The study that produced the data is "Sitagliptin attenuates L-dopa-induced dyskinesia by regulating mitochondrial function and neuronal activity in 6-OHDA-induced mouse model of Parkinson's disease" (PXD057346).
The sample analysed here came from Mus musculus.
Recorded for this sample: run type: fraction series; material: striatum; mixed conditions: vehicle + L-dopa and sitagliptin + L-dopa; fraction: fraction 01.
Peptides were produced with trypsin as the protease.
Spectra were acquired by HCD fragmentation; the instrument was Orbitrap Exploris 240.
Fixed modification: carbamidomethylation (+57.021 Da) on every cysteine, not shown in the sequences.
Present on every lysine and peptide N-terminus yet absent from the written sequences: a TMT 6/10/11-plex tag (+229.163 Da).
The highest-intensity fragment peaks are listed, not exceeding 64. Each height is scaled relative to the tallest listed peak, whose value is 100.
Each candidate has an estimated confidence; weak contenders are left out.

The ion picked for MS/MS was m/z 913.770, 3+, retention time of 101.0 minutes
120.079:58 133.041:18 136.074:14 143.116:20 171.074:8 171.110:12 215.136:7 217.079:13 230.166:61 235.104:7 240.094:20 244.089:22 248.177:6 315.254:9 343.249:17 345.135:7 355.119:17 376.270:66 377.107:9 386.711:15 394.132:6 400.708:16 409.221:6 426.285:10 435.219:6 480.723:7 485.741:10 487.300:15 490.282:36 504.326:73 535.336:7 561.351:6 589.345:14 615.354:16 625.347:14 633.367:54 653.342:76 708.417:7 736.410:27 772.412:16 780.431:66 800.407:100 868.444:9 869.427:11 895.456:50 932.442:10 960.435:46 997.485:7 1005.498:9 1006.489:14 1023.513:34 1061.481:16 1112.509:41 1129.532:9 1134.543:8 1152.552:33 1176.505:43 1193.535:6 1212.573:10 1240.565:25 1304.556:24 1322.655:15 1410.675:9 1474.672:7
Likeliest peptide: LM(+15.99)YFCTDQLGLEQDFEQK
ID confidence: 99%
Molecular formula: C116[13C]8H189N25[15N]2O38S2
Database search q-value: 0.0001
From protein: Rho GTPase-activating protein 35 (Arhgap35, Q91YM2)
Location: 131-148
Species: Mus musculus
Precursor neutral mass: 2738.288 Da
Order not shown by the fragments: none
Identified fragments: Imm-F = 120.079; Imm-C(cam) = 133.041; Imm-Y = 136.074; int LG-CO = 143.116; int LG = 171.110; int TD = 217.079; intact tag = 230.166; int DQ = 244.089; a1+ = 315.254; b1+ = 343.249; int TDQ = 345.135; y1+ = 376.270; int CTD = 377.107; b2-CH4SO+ = 426.285; y2-NH3+ = 487.300; b2+ = 490.282; y2+ = 504.326; b3-CH4SO+ = 589.345; y3-H2O+ = 615.354; a3+ = 625.347; y3+ = 633.367; b3+ = 653.342; b4-CH4SO+ = 736.410; a4+ = 772.412; y4+ = 780.431; b4+ = 800.407; y5+ = 895.456; a5+ = 932.442; b5+ = 960.435; b6-CH4SO+ = 997.485; y6-H2O+ = 1005.498; y6-NH3+ = 1006.489; y6+ = 1023.513; b6+ = 1061.481; b7-CH4SO+ = 1112.509; y7-H2O+ = 1134.543; y7+ = 1152.552; b7+ = 1176.505; b8-CH4SO+ = 1240.565; b8+ = 1304.556; y9+ = 1322.655; b10-CH4SO+ = 1410.675; b10+ = 1474.672